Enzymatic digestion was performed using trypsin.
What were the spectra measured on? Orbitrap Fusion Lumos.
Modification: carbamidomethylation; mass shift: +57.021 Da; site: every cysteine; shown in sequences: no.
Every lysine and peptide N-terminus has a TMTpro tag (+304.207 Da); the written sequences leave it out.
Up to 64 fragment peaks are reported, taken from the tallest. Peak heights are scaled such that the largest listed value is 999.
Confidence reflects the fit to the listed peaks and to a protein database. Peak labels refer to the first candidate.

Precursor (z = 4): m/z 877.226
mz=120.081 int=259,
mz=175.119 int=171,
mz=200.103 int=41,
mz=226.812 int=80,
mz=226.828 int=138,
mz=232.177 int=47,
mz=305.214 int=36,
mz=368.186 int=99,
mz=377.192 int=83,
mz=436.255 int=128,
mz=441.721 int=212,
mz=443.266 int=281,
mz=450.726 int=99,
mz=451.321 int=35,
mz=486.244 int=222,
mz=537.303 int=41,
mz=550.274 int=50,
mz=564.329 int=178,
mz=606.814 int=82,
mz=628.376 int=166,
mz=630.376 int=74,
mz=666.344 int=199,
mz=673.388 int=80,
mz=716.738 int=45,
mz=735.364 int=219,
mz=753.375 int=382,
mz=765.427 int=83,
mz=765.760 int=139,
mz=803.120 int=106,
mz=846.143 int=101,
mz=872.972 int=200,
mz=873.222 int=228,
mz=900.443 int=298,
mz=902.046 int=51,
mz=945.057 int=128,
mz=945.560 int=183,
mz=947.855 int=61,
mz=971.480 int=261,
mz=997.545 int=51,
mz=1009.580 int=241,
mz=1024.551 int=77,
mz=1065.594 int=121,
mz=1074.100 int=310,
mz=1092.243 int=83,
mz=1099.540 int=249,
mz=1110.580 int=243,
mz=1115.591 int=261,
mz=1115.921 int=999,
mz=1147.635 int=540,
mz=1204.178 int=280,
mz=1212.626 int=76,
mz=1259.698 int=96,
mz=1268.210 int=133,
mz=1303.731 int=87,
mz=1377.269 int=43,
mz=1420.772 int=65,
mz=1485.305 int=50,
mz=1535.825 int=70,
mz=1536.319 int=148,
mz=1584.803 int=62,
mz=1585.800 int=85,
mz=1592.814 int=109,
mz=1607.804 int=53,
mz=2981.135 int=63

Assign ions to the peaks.
ion	m/z
imm. F	120.081
y1	175.119
internal-AQ	200.103
cleaved tag	305.214
b1	436.255
y8 2+	443.266
b2	537.303
y10 2+	564.329
y6	628.376
y14 3+	630.376
b3	666.344
y15 3+	673.388
b4-H2O	735.364
b4	753.375
y17 3+	765.427
y17 3+ iso1	765.760
y18 3+	803.120
precursor-NH3 4+	872.972
precursor-NH3 4+ iso1	873.222
b5	900.443
y14 2+	945.057
y14 2+ iso1	945.560
b6	971.480
y9-NH3	997.545
y15 2+	1009.580
y16-NH3 2+	1065.594
y16 2+	1074.100
b7	1099.540
y17 2+	1147.635
y18 2+	1204.178
b8	1212.626
y19-NH3 2+	1259.698
y19 2+	1268.210
y20 2+	1303.731
y21 2+	1377.269
y22 2+	1420.772
y23 2+	1485.305
y24 2+	1535.825
y24 2+ iso1	1536.319

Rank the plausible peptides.
MTESFAQLFEESLKEIETRPGSIVR [0.99]

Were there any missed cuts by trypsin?
1, C-terminal to K14.